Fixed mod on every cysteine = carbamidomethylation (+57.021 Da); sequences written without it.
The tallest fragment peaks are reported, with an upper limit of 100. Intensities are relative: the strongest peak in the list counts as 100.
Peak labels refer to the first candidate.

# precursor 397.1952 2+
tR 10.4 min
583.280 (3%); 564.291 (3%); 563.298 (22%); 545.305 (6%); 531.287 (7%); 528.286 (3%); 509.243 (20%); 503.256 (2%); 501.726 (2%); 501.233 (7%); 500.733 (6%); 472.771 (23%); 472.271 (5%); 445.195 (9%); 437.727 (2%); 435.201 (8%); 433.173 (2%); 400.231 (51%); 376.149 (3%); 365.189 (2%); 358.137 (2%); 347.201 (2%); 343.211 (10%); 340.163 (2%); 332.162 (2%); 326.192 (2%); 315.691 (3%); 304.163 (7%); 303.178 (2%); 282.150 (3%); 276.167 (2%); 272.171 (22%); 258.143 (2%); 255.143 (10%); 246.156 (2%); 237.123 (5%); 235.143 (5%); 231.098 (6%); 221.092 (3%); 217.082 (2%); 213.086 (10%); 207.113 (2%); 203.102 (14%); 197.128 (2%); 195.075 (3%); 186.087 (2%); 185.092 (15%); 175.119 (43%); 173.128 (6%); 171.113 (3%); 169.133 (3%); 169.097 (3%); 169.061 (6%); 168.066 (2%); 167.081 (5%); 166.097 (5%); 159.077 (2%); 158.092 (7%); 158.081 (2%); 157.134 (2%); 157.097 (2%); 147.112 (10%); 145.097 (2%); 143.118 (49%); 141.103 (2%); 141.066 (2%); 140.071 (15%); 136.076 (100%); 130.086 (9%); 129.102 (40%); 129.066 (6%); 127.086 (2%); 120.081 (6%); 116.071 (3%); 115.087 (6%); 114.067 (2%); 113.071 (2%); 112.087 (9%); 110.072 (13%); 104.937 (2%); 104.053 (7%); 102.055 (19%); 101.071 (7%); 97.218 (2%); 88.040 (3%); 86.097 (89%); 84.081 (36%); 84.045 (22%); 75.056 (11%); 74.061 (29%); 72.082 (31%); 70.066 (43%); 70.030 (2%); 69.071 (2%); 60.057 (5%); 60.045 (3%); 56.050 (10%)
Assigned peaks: 175.119 -> y1 +R | 272.171 -> y2 +P | 343.211 -> y3 +A | 400.231 -> y4 +G | 563.298 -> y5 +Y | 282.150 -> y5(2+) | 231.098 -> b2 +ET | 158.092 -> y1-NH3 | 255.143 -> y2-NH3 | 213.086 -> b2-H2O | 376.149 -> b3-H2O | 433.173 -> b4-H2O | 102.055 -> a1 | 203.102 -> a2 | 70.066 -> immonium P | 74.061 -> immonium T | 84.045 -> immonium E-H2O | 112.087 -> immonium R-NH3 | 136.076 -> immonium Y
Candidates, best first:
* ETYGAPR (0.99)
Formula: C34H52N10O12
Precursor mass error: -1.0 ppm
Intensity explained: 42%
Bond coverage: 5 of 6
Precursor neutral mass: 792.376 Da
Order taken from the database: E1-T2

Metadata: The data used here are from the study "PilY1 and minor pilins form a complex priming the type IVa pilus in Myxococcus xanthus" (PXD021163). Sample from Myxococcus xanthus DK 1622. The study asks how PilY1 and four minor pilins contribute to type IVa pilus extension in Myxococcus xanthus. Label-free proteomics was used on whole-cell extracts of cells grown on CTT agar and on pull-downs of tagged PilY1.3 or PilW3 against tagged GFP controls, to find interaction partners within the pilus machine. Sample conditions: strain: DK1622 derivative. Proteins were cut into peptides with trypsin. Tandem mass spectra were obtained on Q Exactive.